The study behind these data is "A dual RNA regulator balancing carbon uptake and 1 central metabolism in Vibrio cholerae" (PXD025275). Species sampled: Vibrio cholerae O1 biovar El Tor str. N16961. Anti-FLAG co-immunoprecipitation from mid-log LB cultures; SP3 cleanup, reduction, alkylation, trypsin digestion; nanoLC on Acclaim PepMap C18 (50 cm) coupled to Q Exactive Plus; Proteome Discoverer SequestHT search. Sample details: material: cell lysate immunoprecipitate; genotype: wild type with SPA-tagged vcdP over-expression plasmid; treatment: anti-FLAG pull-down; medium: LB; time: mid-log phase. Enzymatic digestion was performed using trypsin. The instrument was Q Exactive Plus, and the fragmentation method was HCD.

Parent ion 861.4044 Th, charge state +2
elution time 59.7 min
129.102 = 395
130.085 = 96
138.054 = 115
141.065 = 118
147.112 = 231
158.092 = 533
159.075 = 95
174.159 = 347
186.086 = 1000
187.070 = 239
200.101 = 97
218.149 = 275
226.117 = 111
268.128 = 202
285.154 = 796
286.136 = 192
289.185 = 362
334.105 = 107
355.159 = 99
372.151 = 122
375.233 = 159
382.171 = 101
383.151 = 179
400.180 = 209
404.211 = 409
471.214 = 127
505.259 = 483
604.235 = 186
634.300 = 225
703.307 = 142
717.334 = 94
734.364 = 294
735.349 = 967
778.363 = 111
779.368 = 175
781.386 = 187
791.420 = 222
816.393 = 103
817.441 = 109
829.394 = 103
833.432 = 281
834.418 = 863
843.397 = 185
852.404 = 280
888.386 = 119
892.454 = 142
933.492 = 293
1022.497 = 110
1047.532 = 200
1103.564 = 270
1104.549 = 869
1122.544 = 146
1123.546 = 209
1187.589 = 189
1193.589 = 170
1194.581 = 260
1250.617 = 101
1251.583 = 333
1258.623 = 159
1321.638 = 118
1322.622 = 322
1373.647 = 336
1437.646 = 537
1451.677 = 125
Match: NAVDAM[Oxidation]GNVVTETN[Deamidated]AAK
Certainty: very strong
Monoisotopic mass: 1720.7938 Da
Share of listed intensity explained: 69%
Bond coverage: 15 of 16
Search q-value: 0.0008
Source protein: Outer membrane protein U (ompU, P0C6Q6)
Measured neutral mass: 1720.794 Da
Residues the ladder does not order: N1-A2
Explained peaks: 129.102 is y1-H2O, 130.085 is y1-NH3, 147.112 is y1, 158.092 is a2, 159.075 is int(DA-CO), 186.086 is b2, 187.070 is int(DA), 218.149 is y2, 268.128 is b3-NH3, 285.154 is b3, 286.136 is int(AVD), 289.185 is y3, 334.105 is int(DAM[Oxidation]), 382.171 is b4-H2O, 383.151 is b4-NH3, 400.180 is b4, 404.211 is y4, 471.214 is b5, 505.259 is y5, 634.300 is y6, 717.334 is y7-H2O, 735.349 is y7, 834.418 is y8, 888.386 is b9, 933.492 is y9, 1047.532 is y10, 1104.549 is y11, 1187.589 is y12-CH4SO, 1251.583 is y12, 1258.623 is y13-CH4SO, 1322.622 is y13, 1373.647 is y14-CH4SO, 1437.646 is y14